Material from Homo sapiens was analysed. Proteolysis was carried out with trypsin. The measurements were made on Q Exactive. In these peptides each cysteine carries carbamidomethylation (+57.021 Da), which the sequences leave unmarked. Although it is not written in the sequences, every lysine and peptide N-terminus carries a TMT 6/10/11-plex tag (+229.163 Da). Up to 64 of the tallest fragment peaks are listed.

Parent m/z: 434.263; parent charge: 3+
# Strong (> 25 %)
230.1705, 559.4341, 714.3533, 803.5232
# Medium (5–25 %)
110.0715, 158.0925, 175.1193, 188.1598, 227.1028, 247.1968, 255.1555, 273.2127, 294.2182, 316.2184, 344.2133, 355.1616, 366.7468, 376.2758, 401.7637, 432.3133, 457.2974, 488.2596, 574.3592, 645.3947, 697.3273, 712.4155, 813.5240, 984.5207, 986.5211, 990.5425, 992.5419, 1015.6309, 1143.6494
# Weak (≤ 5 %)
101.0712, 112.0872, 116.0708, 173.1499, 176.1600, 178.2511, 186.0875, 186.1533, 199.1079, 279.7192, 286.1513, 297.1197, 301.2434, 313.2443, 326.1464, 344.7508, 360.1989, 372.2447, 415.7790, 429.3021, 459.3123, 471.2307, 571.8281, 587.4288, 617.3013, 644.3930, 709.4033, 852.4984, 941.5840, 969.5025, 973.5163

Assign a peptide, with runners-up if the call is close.
KPEQGQR
Chance of being right: 99%

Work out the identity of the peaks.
{"101.0712": "Q immonium", "112.0872": "R-NH3 immonium", "158.0925": "y_1-NH3", "175.1193": "y_1", "230.1705": "intact tag", "286.1513": "y_2-NH3", "294.2182": "b_1^2", "355.1616": "internal-PEQ", "360.1989": "y_3", "471.2307": "y_4-NH3", "488.2596": "y_4", "559.4341": "a_1", "587.4288": "b_1", "617.3013": "y_5", "697.3273": "y_6-NH3", "714.3533": "y_6", "813.5240": "b_3", "941.5840": "b_4"}

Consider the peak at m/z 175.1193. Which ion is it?
m/z 175.1193 is y_1: the last residue (R), charge 1+.

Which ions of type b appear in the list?
b1, b3 and b4.

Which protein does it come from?
Cleavage and polyadenylation specificity factor subunit 3 (CPSF3, Q9UKF6), residues 474 to 480.

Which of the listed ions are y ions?
y1, y3, y4, y5 and y6.